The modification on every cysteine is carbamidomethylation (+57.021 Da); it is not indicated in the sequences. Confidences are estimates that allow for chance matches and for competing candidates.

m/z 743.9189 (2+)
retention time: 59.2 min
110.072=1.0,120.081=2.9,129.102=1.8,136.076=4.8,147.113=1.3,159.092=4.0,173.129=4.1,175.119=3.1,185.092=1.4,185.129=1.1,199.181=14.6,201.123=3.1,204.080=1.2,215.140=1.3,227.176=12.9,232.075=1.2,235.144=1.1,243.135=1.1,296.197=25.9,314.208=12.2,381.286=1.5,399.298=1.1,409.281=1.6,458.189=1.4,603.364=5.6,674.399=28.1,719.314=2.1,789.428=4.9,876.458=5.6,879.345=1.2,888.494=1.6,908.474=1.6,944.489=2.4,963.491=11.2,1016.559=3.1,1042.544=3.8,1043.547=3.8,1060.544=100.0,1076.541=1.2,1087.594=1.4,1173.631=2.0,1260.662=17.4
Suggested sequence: IISIPSSDAPFIAR
Conf.: firm
Molecular formula: C68H111N17O20; Calculated monoisotopic mass: 1485.8191 Da; Precursor mass error: +2.8 ppm; Bond coverage: 9 of 13; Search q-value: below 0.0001; From protein: Tetratricopeptide repeat protein (FUT82_04095, A0A0B7GWY1); Residues: 68-81
Assigned peaks: y10 = 1060.544; y6 = 674.399; b3-H2O = 296.197; y12 = 1260.662; a2 = 199.181; b2 = 227.176; b3 = 314.208; y9 = 963.491; y8 = 876.458; y5 = 603.364; y7 = 789.428; int IS-CO = 173.129; y1 = 175.119; int IS = 201.123; imm F = 120.081; y11 = 1173.631; b4-H2O = 409.281; int PSSDA = 458.189; int PS = 185.092; int IA = 185.129

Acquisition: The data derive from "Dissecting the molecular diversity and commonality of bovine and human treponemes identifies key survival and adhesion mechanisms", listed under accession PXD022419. Recorded for this sample: organism: Treponema phagedenis; material: cell pellet. Digestion: trypsin. Data acquired on Q Exactive.